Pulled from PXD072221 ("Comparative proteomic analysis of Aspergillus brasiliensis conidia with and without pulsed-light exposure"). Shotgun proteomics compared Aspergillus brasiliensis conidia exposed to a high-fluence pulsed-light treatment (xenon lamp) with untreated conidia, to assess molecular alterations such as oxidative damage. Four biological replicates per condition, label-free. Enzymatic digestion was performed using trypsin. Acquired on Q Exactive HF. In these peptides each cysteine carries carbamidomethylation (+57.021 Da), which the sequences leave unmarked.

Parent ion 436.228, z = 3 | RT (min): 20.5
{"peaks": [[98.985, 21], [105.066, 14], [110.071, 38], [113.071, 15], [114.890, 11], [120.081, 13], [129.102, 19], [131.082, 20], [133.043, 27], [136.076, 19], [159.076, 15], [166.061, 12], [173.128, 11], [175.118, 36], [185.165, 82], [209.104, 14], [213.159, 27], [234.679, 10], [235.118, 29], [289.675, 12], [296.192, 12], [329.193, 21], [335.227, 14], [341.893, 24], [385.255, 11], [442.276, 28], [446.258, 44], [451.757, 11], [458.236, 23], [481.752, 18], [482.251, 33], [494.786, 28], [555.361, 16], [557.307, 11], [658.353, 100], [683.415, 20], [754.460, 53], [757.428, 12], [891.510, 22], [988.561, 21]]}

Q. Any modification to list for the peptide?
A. None.

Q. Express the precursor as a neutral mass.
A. The expression (m/z − 1.00728) × 3 evaluates to 1305.662 Da.

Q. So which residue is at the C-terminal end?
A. Arginine, written R.

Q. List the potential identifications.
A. ASCPHAQIGPLR, 99%

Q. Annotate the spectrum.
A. 110.071 = immonium H, 131.082 = a2, 133.043 = immonium C(cam), 159.076 = b2, 175.118 = y1, 385.255 = y3, 442.276 = y4, 446.258 = y8 2+, 494.786 = y9 2+, 555.361 = y5, 683.415 = y6, 754.460 = y7, 891.510 = y8, 988.561 = y9

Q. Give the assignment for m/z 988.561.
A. m/z 988.561 is labelled y9, which refers to the last 9 residues (PHAQIGPLR), charge 1+.

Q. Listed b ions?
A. b2.

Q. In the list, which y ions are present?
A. y1, y3, y4, y5, y6, y7, y8 and y9.

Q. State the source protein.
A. Uncharacterized protein (ASPBRDRAFT_193969, A0A1L9UUE7), residues 448 to 459.